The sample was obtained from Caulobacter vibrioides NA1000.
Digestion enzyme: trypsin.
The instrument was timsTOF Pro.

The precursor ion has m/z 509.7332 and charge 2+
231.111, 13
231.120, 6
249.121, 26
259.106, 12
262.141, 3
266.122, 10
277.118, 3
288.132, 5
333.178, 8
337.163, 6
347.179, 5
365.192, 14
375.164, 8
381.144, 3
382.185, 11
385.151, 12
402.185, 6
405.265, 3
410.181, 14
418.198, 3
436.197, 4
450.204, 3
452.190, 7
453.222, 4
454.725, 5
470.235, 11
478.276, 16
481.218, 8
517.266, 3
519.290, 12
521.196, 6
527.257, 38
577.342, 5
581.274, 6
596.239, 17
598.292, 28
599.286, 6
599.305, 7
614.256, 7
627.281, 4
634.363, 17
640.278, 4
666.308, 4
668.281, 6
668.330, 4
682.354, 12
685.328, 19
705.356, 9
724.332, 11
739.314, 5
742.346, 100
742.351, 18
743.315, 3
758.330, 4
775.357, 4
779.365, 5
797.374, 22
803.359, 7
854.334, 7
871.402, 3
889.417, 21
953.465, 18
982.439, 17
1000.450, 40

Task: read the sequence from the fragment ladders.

From precursor m/z 509.7332 and charge 2+, the neutral mass comes to 1017.452 Da.

Start at 19.018 (water plus a proton) and follow the y series from the C-terminus:
y2 262.141: +243.123 = a gap that may be D + K, or R + S (this step gives no order)
y3 333.178: +71.037 = A
y4 470.235: +137.057 = H
y5 527.257: +57.022 = G
y6 598.292: +71.035 = A
y7 685.328: +87.036 = S
y8 742.346: +57.018 = G
y9 889.417: +147.071 = F
Gap between the last y ion and the whole peptide (MH+): 129.04 = E

What the steps support is EFGSAGHA[243.123]; they leave the rest open.

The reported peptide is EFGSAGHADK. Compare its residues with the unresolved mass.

- DK: calculated 243.122, observed 243.123
The peptide's calculated mass is 1017.452 Da.

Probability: 99%
Explained peaks: 249.12 a2, 259.11 b2-18, 262.14 y2, 277.12 b2, 333.18 y3, 337.16 AGHA internal, 470.24 y4, 527.26 y5, 581.27 y6-17, 598.29 y6, 668.28 b7-18, 685.33 y7, 724.33 y8-18, 739.31 b8-18, 742.35 y8, 854.33 b9-18, 871.40 y9-18, 889.42 y9